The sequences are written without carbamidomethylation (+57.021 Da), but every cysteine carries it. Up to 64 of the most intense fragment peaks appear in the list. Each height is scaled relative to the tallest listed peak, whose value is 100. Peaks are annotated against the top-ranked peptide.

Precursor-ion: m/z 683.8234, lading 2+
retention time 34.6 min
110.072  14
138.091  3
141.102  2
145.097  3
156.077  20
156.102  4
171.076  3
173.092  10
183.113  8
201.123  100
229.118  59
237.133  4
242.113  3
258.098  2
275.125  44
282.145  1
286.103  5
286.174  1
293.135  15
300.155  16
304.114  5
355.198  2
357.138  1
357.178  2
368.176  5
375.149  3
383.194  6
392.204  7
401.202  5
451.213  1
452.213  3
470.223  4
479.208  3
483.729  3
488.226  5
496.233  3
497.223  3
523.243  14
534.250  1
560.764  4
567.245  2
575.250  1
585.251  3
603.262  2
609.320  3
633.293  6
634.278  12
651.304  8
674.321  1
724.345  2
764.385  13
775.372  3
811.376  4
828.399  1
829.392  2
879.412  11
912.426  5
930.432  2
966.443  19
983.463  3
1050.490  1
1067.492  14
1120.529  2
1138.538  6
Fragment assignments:
- 156.077: y1
- 293.135: y2
- 392.204: y3
- 523.243: y4
- 651.304: y5
- 764.385: y6
- 879.412: y7
- 966.443: y8
- 483.729: y8++
- 1067.492: y9
- 534.250: y9++
- 1138.538: y10
- 229.118: b2
- 300.155: b3
- 401.202: b4
- 603.262: b6
- 275.125: y2-H2O
- 634.278: y5-NH3
- 560.764: y10-H2O++
- 282.145: b3-H2O
- 383.194: b4-H2O
- 470.223: b5-H2O
- 585.251: b6-H2O
- 201.123: a2
- 145.097: AT-CO internal
- 173.092: AT internal
- 237.133: VH internal
- 286.103: TSD-H2O internal
- 286.174: LAT internal
- 304.114: TSD internal
- 357.178: DIQ internal
- 368.176: MVH internal
- 375.149: ATSD internal
- 496.233: QMVH internal
- 110.072: immonium H
Leading candidate: DLATSDIQMVHH
Conf.: confident
Modified residues: none
Formula: C57H91N17O20S
Share of listed intensity explained: 85%
Cleavages seen: 10 of 11
Source protein: Alpha-sarcoglycan (SGCA, Q16586)
Order taken from the database: D1-L2

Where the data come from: Sample origin: Homo sapiens. Fragmentation technique: HCD.